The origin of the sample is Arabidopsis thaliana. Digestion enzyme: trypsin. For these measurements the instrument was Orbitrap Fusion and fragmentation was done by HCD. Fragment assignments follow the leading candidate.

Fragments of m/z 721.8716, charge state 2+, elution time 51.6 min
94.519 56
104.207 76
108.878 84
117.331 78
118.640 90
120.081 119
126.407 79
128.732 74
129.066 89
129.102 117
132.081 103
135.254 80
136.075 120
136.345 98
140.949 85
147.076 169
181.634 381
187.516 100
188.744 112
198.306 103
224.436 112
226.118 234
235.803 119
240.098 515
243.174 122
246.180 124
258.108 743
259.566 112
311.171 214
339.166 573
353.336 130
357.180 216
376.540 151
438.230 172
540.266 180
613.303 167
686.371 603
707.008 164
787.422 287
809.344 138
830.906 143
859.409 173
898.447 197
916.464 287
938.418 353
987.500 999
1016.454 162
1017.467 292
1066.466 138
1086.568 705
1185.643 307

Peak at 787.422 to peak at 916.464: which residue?
The observed gap, 129.042, agrees with the residue mass of glutamate (E), 129.043.

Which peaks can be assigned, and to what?
y2: 246.180
y6: 686.371
y7: 787.422
y8: 916.464
y9: 987.500
y10: 1086.568
y11: 1185.643
b2: 258.108
b3: 357.180
y1-H2O: 129.102
y8-H2O: 898.447
b2-H2O: 240.098
b3-H2O: 339.166
b4-H2O: 438.230
int PVDEV: 540.266

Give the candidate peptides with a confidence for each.
EQVVAETPVDEVK [99%]